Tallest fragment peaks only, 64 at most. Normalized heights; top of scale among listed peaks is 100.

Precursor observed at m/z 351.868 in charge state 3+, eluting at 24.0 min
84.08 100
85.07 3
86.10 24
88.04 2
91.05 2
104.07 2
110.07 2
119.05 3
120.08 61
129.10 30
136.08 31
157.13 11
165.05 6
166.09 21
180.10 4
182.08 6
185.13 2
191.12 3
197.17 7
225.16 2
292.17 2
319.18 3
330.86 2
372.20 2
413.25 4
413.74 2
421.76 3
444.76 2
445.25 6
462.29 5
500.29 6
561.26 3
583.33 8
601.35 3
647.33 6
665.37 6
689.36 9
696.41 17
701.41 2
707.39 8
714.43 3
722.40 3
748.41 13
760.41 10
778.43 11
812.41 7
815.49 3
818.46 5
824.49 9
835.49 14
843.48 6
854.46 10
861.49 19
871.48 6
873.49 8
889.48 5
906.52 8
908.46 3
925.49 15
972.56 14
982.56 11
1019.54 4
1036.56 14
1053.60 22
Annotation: 84.08 imm. K-NH3 | 86.10 imm. L/I | 120.08 imm. F | 166.09 y1 | 225.16 b2-NH3 | 372.20 b3-NH3 | 444.76 b8++ | 665.37 y6 | 696.41 b7-CH4SO | 748.41 y7-CH4SO | 760.41 b7 | 812.41 y7 | 861.49 y8-CH4SO | 871.48 b8-NH3 | 908.46 y8-NH3 | 925.49 y8
Ranked matches:
1. KLM(ox)GRGTKF (near certain)
Formula: C46H80N14O12S; Theoretical neutral mass: 1052.5801 Da; Explained intensity: 48%; Bond coverage: 5 of 8; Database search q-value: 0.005; Protein: Myelin proteolipid protein (PLP1, P60201); Organism: Homo sapiens; Precursor neutral mass: 1052.582 Da

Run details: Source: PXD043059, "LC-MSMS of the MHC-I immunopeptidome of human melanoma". Derived from Homo sapiens. Sample details: extract: MHC class I immunoprecipitated peptides. Enzyme: none (no digestion step). What were the spectra measured on? orbitrap.